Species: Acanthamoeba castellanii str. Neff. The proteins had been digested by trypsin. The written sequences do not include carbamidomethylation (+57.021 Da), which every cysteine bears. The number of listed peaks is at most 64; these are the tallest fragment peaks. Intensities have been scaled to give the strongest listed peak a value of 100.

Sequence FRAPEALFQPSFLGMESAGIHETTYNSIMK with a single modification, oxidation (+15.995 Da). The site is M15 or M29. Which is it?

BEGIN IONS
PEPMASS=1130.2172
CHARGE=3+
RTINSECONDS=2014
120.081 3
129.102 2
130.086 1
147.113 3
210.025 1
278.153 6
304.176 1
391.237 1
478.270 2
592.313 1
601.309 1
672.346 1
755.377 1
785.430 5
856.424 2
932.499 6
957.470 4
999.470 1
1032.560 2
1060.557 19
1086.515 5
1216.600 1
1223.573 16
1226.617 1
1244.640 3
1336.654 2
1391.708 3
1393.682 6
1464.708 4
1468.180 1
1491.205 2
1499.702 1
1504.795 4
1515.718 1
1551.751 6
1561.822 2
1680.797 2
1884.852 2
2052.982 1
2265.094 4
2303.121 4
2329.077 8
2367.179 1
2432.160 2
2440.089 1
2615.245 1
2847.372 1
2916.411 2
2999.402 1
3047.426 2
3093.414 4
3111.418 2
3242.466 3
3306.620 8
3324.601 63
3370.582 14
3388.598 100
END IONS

The modification is on M15: FRAPEALFQPSFLGM[+15.9949]ESAGIHETTYNSIMK. With the modification on M15 there is a fit to y2 at 278.153, y10 at 1223.573 and y12 at 1393.682; with it on M29 there is not.

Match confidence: 99%
Fragment matches: 120.081: F immonium, 129.102: y1-H2O, 130.086: y1-NH3, 147.113: y1, 278.153: y2, 304.176: b2, 391.237: y3, 478.270: y4, 592.313: y5, 601.309: b5, 672.346: b6, 755.377: y6, 785.430: b7, 856.424: y7, 932.499: b8, 957.470: y8, 999.470: y18++, 1032.560: a9, 1060.557: b9, 1086.515: y9, 1216.600: b22++, 1223.573: y10, 1244.640: b11, 1336.654: y11, 1391.708: b12, 1393.682: y12, 1464.708: y13, 1491.205: b27-NH3++, 1499.702: b27++, 1504.795: b13, 1551.751: y14, 1561.822: b14, 1680.797: y15, 1884.852: y17, 2052.982: b19, 2265.094: y21-CH4SO, 2303.121: b21, 2329.077: y21, 2432.160: b22, 2847.372: b26-CH4SO